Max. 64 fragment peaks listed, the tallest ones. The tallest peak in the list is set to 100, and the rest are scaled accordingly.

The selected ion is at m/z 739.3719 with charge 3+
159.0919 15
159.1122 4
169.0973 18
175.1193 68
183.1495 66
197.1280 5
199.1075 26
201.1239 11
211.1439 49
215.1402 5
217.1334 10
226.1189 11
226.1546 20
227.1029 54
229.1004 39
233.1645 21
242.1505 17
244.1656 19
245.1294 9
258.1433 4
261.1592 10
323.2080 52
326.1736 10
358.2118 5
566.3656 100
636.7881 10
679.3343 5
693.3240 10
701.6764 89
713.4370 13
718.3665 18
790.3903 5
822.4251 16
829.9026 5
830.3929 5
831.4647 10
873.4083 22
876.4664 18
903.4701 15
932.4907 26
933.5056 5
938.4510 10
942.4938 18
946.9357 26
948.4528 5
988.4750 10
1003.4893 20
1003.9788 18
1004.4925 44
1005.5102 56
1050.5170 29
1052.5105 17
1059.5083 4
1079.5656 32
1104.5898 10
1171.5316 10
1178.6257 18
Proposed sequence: IPLFSAAGLPHNEIAAQIC[Carbamidomethyl]R plus a potassium ion in place of a proton (+37.956 Da), site not determined (tentative, 40%)
Assignments: 175.1193 [y1], 183.1495 [a2], 211.1439 [b2], 242.1505 [internal AGL], 358.2118 [internal PLF], 693.3240 [b13²⁺], 701.6764 [y19³⁺], 718.3665 [y6], 829.9026 [y15²⁺], 831.4647 [y7], 873.4083 [y16²⁺], 932.4907 [b18-H2O²⁺], 938.4510 [y17-NH3²⁺], 946.9357 [y17²⁺], 1003.4893 [y18²⁺]

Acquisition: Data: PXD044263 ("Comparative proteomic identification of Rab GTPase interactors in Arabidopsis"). Source species: Arabidopsis thaliana. Recorded for this sample: strain: Col-0; material: roots; treatment: naphthyl acetic acid; dose: 5 µM; time: 3 days after treatment (17 days growth); medium: 0.3x Murashige and Skoog, 1% sucrose, liquid; extract: anti-GFP co-immunoprecipitation of crosslinked microsomes. The protease here was trypsin. The peptides were measured on Q Exactive.